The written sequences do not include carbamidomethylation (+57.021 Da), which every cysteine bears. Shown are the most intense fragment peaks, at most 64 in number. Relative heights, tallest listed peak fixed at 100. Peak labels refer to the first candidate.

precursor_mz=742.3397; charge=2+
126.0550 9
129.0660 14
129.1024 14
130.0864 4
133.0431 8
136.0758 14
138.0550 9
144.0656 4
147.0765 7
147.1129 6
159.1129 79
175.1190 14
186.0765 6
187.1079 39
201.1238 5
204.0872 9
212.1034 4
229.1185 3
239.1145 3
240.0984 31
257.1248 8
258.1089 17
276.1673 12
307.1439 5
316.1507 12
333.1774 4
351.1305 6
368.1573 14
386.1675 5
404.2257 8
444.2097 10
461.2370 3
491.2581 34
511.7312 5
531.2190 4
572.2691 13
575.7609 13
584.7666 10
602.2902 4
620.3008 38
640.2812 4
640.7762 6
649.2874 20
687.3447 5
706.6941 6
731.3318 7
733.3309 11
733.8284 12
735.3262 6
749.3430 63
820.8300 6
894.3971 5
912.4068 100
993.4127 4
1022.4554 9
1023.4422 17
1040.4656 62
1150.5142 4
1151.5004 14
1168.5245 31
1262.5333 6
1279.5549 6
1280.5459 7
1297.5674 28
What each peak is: 175.1190 [y_1], 276.1673 [y_2], 404.2257 [y_3], 491.2581 [y_4], 620.3008 [y_5], 749.3430 [y_6], 912.4068 [y_7], 1040.4656 [y_8], 1168.5245 [y_9], 584.7666 [y_9²⁺], 1297.5674 [y_10], 649.2874 [y_10²⁺], 187.1079 [b_2], 316.1507 [b_3], 444.2097 [b_4], 572.2691 [b_5], 735.3262 [b_6], 993.4127 [b_8], 602.2902 [y_5-H2O], 731.3318 [y_6-H2O], 894.3971 [y_7-H2O], 1022.4554 [y_8-H2O], 1023.4422 [y_8-NH3], 511.7312 [y_8-H2O²⁺], 1150.5142 [y_9-H2O], 1151.5004 [y_9-NH3], 575.7609 [y_9-H2O²⁺], 1279.5549 [y_10-H2O], 1280.5459 [y_10-NH3], 640.2812 [y_10-H2O²⁺], 640.7762 [y_10-NH3²⁺], 159.1129 [a_2], 733.3309 [parent-H2O²⁺], 733.8284 [parent-NH3²⁺], 201.1238 [int(VE-CO)], 229.1185 [int(VE)], 240.0984 [int(EQ-H2O)], 257.1248 [int(QQ)], 258.1089 [int(EQ)], 368.1573 [int(EQQ-H2O)], 386.1675 [int(EQQ)], 136.0758 [imm. Y]
ID: SVEQQYEESQTR
Certainty: secure, 99%
Modified residues: none | Chemical formula: C60H94N18O26 | Theoretical neutral mass: 1482.6587 Da | Precursor error: +4.2 ppm | Intensity explained: 85% | Bonds covered: 10 of 11 | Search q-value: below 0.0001 | Order not shown by the fragments: S1-V2

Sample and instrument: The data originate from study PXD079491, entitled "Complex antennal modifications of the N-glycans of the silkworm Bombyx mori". The sample was taken from Bombyx mori. Experimental condition: extract: HILIC glycopeptide enrichment, trypsin in-solution digest. Proteins were proteolysed with trypsin. These are HCD spectra acquired on Q Exactive HF.